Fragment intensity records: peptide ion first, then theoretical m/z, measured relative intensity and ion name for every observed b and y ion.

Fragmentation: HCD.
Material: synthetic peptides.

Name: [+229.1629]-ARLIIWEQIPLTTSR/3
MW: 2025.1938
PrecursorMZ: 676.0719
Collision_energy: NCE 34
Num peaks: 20
175.12 6 y1
229.16 1 b2²⁺
337.70 4 y6²⁺
342.24 3 b4²⁺
398.78 3 b5²⁺
464.25 4 y4
491.82 3 b6²⁺
556.34 13 b7²⁺
577.33 4 y5
620.37 26 b8²⁺
672.37 3 y11²⁺
674.38 38 y6
676.92 100 b9²⁺
787.47 4 y7
796.56 3 b5
915.53 6 y8
1044.57 3 y9
1111.68 6 b7
1230.65 1 y10
1239.74 4 b8

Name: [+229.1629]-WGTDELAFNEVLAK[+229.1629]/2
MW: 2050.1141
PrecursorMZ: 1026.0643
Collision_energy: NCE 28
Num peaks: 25
376.28 52 y1
416.25 42 b1
447.31 50 y2
473.27 7 b2
560.40 42 y3
574.32 11 b3
659.47 17 y4
689.35 100 b4
788.51 14 y5
818.39 34 b5
902.55 28 y6
931.47 31 b6
1002.51 28 b7
1049.62 21 y7
1120.66 31 y8
1149.58 19 b8
1233.74 22 y9
1263.62 12 b9
1362.78 58 y10
1392.66 18 b10
1477.81 10 y11
1491.73 21 b11
1604.82 25 b12
1635.88 17 y13
1675.85 13 b13

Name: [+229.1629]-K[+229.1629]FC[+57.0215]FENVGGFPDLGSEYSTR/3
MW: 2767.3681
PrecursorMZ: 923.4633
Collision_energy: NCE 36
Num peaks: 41
175.12 10 y1
276.17 3 y2
294.22 3 b1²⁺
363.20 4 y3
367.75 3 b2²⁺
447.77 14 b3²⁺
521.30 10 b4²⁺
526.26 13 y4
562.76 8 y10²⁺
585.82 43 b5²⁺
587.43 9 b1
636.30 1 y11²⁺
642.84 100 b6²⁺
655.30 4 y5
692.38 25 b7²⁺
720.89 28 b8²⁺
734.50 3 b2
742.34 7 y6
749.40 47 b9²⁺
799.36 23 y7
822.93 15 b10²⁺
894.53 2 b3
912.44 51 y8
928.97 8 b12²⁺
985.52 2 b13²⁺
1027.47 16 y9
1041.60 4 b4
1124.52 67 y10
1170.64 7 b5
1271.59 6 y11
1284.68 13 b6
1297.64 2 b19²⁺
1328.61 10 y12
1383.75 3 b7
1385.63 33 y13
1440.77 2 b8
1484.70 5 y14
1497.79 4 b9
1598.74 4 y15
1644.86 2 b10
1727.79 1 y16

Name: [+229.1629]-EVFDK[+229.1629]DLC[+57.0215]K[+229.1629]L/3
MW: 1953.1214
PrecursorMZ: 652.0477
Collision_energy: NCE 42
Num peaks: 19
132.10 2 y1
359.21 100 b1
458.28 40 b2
489.36 22 y2
539.32 6 b5²⁺
596.83 66 b6²⁺
605.35 17 b3
617.88 40 y6²⁺
649.39 34 y3
653.38 5 b7²⁺
675.40 4 y7²⁺
720.38 65 b4
733.39 8 b8²⁺
748.93 12 y8²⁺
762.47 42 y4
798.47 11 y9²⁺
877.50 13 y5
1077.63 14 b5
1192.66 9 b6

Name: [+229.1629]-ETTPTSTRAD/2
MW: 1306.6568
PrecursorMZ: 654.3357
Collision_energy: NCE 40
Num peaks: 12
205.08 12 y2
359.21 48 b1
460.26 31 b2
549.26 8 y5
552.30 76 b8²⁺
561.31 100 b3
587.82 14 b9²⁺
747.36 40 y7
759.41 35 b5
846.44 14 b6
848.41 18 y8
949.46 40 y9

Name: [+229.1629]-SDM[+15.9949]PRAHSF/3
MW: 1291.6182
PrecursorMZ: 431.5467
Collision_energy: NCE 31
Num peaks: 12
166.09 60 y1
253.12 43 y2
357.69 1 y6²⁺
416.71 19 b5²⁺
432.23 100 b2
452.23 18 b6²⁺
520.76 99 b7²⁺
564.28 12 b8²⁺
579.26 8 b3
617.32 2 y5
714.37 7 y6
903.46 2 b6

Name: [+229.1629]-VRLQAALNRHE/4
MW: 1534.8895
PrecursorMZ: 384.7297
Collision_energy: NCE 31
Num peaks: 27
148.06 44 y1
221.11 2 y3²⁺
243.17 8 b2²⁺
278.14 5 y4²⁺
285.12 13 y2
299.72 5 b3²⁺
329.24 6 b1
334.68 7 y5²⁺
363.74 37 b4²⁺
370.20 6 y6²⁺
399.26 63 b5²⁺
405.71 8 y7²⁺
417.93 87 b9³⁺
434.78 100 b6²⁺
441.22 12 y3
463.62 51 b10³⁺
469.74 1 y8²⁺
491.32 19 b7²⁺
548.35 14 b8²⁺
555.26 36 y4
598.42 2 b3
626.40 21 b9²⁺
668.35 11 y5
739.38 4 y6
797.52 1 b5
810.42 2 y7
868.56 1 b6

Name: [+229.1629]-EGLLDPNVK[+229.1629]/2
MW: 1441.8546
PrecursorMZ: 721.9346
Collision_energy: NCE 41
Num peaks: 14
359.21 32 b1
376.28 47 y1
416.23 48 b2
475.34 20 y2
529.32 61 b3
589.39 12 y3
642.40 22 b4
686.44 100 y4
757.43 89 b5
801.47 5 y5
914.55 2 y6
968.53 7 b7
1067.59 2 b8
1084.66 2 y8

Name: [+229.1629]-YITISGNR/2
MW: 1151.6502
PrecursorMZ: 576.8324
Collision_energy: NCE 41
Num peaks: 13
175.12 100 y1
289.16 8 y2
346.18 8 y3
393.23 92 b1
433.22 21 y4
506.32 61 b2
546.30 15 y5
607.37 89 b3
647.35 32 y6
720.45 21 b4
760.43 36 y7
807.48 18 b5
864.50 12 b6

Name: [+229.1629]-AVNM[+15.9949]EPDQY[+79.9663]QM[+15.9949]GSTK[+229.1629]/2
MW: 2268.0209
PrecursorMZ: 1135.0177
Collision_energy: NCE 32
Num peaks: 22
301.21 82 b1
376.28 93 y1
400.28 99 b2
477.32 47 y2
514.32 72 b3
564.36 24 y3
621.38 58 y4
661.35 25 b4
740.32 17 y10²⁺
768.41 18 y5
790.40 100 b5
896.47 12 y6
935.38 3 y13²⁺
1002.48 54 b7
1130.53 11 b8
1139.50 8 y7
1267.56 13 y8
1373.56 7 b9
1479.64 45 y10
1501.62 5 b10
1648.66 3 b11
1869.76 4 y13

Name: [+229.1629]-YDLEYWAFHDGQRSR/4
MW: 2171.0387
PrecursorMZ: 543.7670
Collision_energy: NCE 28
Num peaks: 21
175.12 3 y1
285.81 1 y7³⁺
302.17 11 y5²⁺
334.83 3 y8³⁺
358.51 4 y9³⁺
359.68 2 y6²⁺
420.54 13 y10³⁺
428.21 11 y7²⁺
474.89 9 y11³⁺
501.75 43 y8²⁺
508.26 15 b2
517.91 1 y12³⁺
537.27 100 y9²⁺
603.33 5 y5
621.34 19 b3
630.31 48 y10²⁺
711.84 19 y11²⁺
750.39 32 b4
776.36 2 y12²⁺
785.36 1 b10²⁺
913.45 18 b5

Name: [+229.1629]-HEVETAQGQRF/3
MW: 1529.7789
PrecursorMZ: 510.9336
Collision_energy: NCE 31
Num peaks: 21
166.09 7 y1
184.12 3 b1²⁺
248.64 32 b2²⁺
298.17 42 b3²⁺
322.19 6 y2
353.69 5 y6²⁺
362.70 53 b4²⁺
367.23 42 b1
404.21 69 y7²⁺
413.22 31 b5²⁺
450.25 6 y3
496.27 100 b2
507.27 86 y4
595.34 58 b3
635.33 83 y5
706.36 55 y6
724.38 43 b4
807.41 52 y7
825.43 12 b5
896.47 11 b6
936.45 27 y8